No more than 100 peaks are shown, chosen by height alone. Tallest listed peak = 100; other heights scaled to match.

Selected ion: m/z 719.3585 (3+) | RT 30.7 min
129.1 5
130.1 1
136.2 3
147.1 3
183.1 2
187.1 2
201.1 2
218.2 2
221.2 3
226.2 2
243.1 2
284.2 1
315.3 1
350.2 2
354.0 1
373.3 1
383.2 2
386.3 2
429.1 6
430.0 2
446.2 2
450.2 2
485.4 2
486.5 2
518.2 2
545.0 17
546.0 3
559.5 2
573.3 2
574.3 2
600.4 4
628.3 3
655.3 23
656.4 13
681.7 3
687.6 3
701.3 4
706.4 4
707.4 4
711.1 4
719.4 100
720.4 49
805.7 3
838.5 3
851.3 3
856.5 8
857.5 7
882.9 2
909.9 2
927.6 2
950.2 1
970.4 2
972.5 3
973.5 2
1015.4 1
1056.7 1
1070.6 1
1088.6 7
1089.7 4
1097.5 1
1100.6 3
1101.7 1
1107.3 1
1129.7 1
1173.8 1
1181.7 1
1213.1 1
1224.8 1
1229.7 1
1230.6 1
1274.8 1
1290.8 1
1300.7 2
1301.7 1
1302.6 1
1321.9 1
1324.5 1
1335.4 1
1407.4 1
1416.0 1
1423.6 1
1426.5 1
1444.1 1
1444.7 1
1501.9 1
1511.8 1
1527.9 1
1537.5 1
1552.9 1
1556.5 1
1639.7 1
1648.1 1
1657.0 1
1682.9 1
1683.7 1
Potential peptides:
- KGWLDQEDQEAPLQKGDAK	almost certain, 99%
Formula: C93H146N26O33 | Calculated mass: 2155.0546 Da | Bond coverage: 9 of 18 | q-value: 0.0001 | Protein match: MAP7 domain-containing protein 3 (MAP7D3, Q8IWC1) | Position in protein: 665-683 | Taxon: Homo sapiens | Observed mass: 2155.054 Da | Order taken from the database: K1-L4, Q6-D8, P12-Q14, K15-D17
Labelled peaks:
ion	m/z
y1	147.1
y2	218.2
y5	518.2
y8	856.5
y9	927.6
y10	1056.7
b4	485.4
b5	600.4
b8	972.5
b9	1100.6
b10	1229.7
b11	1300.7
b17^2	970.4
y1-H2O	129.1
y2-NH3	201.1
y3-H2O	315.3
y4-NH3	373.3
y8-H2O	838.5
b8 iso1	973.5
b9 iso1	1101.7
b10 iso1	1230.6
b11 iso1	1301.7

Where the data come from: Sample source (organism): Homo sapiens. Recorded for this sample: strain: HEK293T; material: cells; extract: GFP-Trap immunoprecipitate, on-bead tryptic digest. Peptides were generated by digestion with trypsin. The fragmentation method was HCD, and the measurements were made on Orbitrap Fusion. Fragment tolerance: 0.5 m/z.